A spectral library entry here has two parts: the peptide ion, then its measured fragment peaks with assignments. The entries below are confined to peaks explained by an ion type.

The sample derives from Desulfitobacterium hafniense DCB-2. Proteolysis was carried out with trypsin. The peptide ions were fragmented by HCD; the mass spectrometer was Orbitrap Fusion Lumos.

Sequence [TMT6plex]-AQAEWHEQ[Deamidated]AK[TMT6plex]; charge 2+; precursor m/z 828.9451
110.072 → 14 immonium H
230.171 → 82 cleaved tag
273.214 → 15 a(1)
301.208 → 34 b(1)
376.278 → 38 y(1)
401.273 → 11 a(2)
429.268 → 62 b(2)
447.316 → 37 y(2)
472.310 → 21 a(3)
500.305 → 42 b(3)
576.359 → 34 y(3)
582.229 → 11 internal EWHE
601.354 → 23 a(4)
629.349 → 100 b(4)
705.402 → 43 y(4)
787.435 → 27 a(5)
815.429 → 60 b(5)
842.461 → 64 y(5)
924.495 → 15 a(6)
952.490 → 39 b(6)
1028.541 → 41 y(6)
1053.543 → 12 a(7)
1081.530 → 28 b(7)
1157.583 → 15 y(7)
1210.573 → 19 b(8)
1281.610 → 15 b(9)
ID confidence: 99%